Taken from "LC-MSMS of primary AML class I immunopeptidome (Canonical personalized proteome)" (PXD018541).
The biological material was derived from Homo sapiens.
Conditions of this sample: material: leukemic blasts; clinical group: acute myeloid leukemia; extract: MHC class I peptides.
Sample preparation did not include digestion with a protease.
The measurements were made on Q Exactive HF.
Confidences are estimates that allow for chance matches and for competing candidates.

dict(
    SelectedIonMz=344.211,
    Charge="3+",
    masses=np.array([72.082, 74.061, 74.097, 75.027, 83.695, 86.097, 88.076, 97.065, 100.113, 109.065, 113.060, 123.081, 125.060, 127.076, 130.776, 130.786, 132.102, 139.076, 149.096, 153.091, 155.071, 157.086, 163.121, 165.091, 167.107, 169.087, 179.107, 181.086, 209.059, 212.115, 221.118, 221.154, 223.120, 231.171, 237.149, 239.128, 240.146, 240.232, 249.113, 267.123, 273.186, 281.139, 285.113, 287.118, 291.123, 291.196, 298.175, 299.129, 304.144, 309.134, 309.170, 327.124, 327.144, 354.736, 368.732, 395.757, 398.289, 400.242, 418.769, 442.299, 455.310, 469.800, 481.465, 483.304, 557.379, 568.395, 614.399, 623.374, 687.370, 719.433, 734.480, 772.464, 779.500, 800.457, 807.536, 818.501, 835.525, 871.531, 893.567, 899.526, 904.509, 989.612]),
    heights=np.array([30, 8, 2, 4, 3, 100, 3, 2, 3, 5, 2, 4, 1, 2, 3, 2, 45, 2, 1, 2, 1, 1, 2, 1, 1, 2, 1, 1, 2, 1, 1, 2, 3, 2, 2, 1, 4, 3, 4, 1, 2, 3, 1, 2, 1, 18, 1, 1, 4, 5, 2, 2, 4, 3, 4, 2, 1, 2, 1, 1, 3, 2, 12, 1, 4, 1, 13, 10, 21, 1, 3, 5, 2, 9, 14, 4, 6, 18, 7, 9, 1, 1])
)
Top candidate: M(+15.99)RLGGRLVL
Confidence: 0.99
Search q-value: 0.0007 | Protein match: Adenosine deaminase 2 (ADA2, Q9NZK5) | Position in protein: 44-52 | Measured neutral mass: 1029.611 Da | Residues the ladder does not order: G5-R6
Fragment ions:
ion	m/z
imm V	72.082
imm L/I	86.097
y1	132.102
y2	231.171
b2-CH4SO	240.146
b2-NH3	287.118
b2	304.144
y8++	442.299
y5	557.379
y6	614.399
b6-CH4SO	623.374
b6	687.370
a7	772.464
b7	800.457
b8-CH4SO	835.525
a8	871.531
b8	899.526